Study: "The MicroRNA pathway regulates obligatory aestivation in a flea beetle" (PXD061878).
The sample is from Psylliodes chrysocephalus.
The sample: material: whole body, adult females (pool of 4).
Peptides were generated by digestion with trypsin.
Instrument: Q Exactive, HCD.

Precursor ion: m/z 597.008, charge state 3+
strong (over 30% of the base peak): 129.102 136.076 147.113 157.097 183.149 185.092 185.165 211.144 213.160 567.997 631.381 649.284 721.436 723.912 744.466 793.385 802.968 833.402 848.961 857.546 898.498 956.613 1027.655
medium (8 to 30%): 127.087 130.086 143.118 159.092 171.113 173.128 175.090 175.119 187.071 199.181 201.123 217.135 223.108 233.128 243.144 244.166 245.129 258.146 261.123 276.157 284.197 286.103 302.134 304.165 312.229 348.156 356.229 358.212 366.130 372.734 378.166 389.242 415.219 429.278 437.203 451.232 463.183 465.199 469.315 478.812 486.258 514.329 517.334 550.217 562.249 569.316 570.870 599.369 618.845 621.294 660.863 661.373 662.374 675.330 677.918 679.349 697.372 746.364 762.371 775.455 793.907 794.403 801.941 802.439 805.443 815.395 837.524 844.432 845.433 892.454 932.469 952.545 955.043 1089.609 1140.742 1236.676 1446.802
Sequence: SPYSDVLAVLINKLEK
Confidence: 99%
Elemental formula: C82H137N19O25
Theoretical neutral mass: 1788.0033 Da
Backbone bonds with an ion: 15 of 15
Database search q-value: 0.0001
Matched peaks: Y immonium (136.08), y7 (857.55), a2 (157.10), y6 (744.47), y15^3 (568.00), y5 (631.38), y13^2 (721.44), int(VL-CO) (185.17), b2 (185.09), y9 (1027.66), y14^2 (802.97), y8 (956.61), y1-H2O (129.10), b6 (649.28), int(VL) (213.16), b8 (833.40), y1 (147.11), y7^2 (429.28), b7 (762.37), int(PY-CO) (233.13), int(SDV) (302.13), int(PYSD) (463.18), y1-NH3 (130.09), b3 (348.16), y3 (389.24), int(YSD) (366.13), y10 (1140.74), int(PYSDV) (562.25), y8^2 (478.81), y9^2 (514.33), int(PY) (261.12), y10^2 (570.87), int(NK) (243.14), int(AV-CO) (143.12), int(INK) (356.23), b8-H2O (815.40), y12^2 (677.92), b9 (932.47), int(LINK) (469.32), y6^2 (372.73), int(AV) (171.11), b5 (550.22), y2-H2O (258.15), y2 (276.16), y4 (517.33), int(VLA) (284.20), int(YSDV) (465.20), int(SDVL) (415.22)